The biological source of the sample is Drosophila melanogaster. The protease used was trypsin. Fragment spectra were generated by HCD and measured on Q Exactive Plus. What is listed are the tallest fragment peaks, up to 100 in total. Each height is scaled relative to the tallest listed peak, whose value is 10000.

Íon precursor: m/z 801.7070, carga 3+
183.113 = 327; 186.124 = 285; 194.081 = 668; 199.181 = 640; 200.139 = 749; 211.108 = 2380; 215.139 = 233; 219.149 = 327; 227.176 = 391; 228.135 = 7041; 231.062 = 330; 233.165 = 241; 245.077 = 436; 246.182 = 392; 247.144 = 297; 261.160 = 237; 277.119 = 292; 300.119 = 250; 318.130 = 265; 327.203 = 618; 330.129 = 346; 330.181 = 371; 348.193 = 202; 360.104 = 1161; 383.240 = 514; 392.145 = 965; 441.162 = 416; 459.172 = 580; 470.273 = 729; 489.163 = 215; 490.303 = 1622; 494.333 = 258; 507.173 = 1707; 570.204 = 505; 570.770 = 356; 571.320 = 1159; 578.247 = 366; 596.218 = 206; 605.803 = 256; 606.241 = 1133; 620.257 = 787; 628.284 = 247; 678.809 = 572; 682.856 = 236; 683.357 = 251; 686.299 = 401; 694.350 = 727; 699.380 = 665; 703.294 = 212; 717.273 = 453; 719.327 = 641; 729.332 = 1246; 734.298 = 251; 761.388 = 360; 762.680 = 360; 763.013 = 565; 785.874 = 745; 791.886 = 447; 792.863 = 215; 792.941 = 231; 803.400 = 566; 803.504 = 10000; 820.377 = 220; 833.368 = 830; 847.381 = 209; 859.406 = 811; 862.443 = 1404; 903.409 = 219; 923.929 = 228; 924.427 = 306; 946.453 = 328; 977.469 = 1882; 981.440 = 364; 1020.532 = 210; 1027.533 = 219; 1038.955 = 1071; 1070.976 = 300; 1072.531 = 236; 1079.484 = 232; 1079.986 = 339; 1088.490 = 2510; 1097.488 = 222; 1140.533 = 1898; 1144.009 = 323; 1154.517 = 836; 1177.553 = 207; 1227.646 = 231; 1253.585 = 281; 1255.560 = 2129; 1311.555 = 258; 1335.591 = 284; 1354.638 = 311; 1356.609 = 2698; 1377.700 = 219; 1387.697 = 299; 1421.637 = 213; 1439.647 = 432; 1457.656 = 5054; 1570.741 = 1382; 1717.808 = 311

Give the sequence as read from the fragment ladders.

Given a precursor m/z of 801.7070 and a charge of 3+, the neutral mass equals 2402.099 Da.

The y ladder begins at 19.018 (water plus a proton) and is read from the C-terminus:
y2 246.182: +227.164 = a mass that would fit K + V
y3 383.240: +137.058 = H
y4 470.273: +87.033 = S
y5 571.320: +101.047 = T
y6 699.380: +128.060 = Q
y7 862.443: +163.063 = Y
y8 977.469: +115.026 = D
y9 1140.533: +163.064 = Y
y10 1255.560: +115.027 = D
y11 1356.609: +101.049 = T
y12 1457.656: +101.047 = T
y13 1570.741: +113.085 = L/I
y14 1717.808: +147.067 = F
Gap from the last y ion to MH+: 685.30 = a stretch that the mass alone does not identify

For the b series, read from the N-terminus and start from a proton (1.007):
b2 228.135: +227.128 = a mass that would fit A + R, or L/I + N, or Q + V
b3 327.203: +99.068 = V
b(n) 686.299: +359.096 = a mass that would fit C(+125.05) + M
b(n) 833.368: +147.069 = F
b(n) 946.453: +113.085 = L/I

Combined: [227.128 Da]V[359.096 Da]FLTTDYDYQTSH[227.164 Da]. These steps give only the mass of each gap. I and L are not distinguished.

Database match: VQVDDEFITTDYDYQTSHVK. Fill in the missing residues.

VQ accounts for the 227.128 gap (calc. 227.127).
DDE accounts for the 359.096 gap (calc. 359.096).
VK accounts for the 227.164 gap (calc. 227.163).
Calculated mass 2402.091 Da; observed 2402.099 Da.

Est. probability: 99%
Interpreted peaks: 228.135 b2 | 1457.656 y12 | 1356.609 y11 | 1088.490 y18 2+ | 211.108 b2-NH3 | 1255.560 y10 | 1140.533 y9 | 977.469 y8 | 507.173 internal DDEF | 862.443 y7 | 1570.741 y13 | 729.332 y12 2+ | 360.104 internal DDE | 571.320 y5 | 1038.955 y17 2+ | 392.145 internal DEF | 833.368 b7 | 859.406 y14 2+ | 200.139 a2 | 785.874 y13 2+ | 470.273 y4 | 699.380 y6 | 327.203 b3 | 459.172 internal VDDE | 678.809 y11 2+ | 383.240 y3 | 245.077 internal DE | 1439.647 y12-H2O | 686.299 b6 | 246.182 y2 | 981.440 y16 2+ | 570.770 y9 2+ | 330.129 internal VDD | 1079.986 y18-NH3 2+ | 231.062 internal DD | 946.453 b8 | 1144.009 y19-NH3 2+ | 1717.808 y14 | 924.427 y15 2+ isotope | 277.119 internal EF | 318.130 internal TTD | 300.119 internal TTD-H2O | 628.284 y10 2+ | 233.165 internal FI-CO | 261.160 internal FI | 215.139 internal IT | 923.929 y15 2+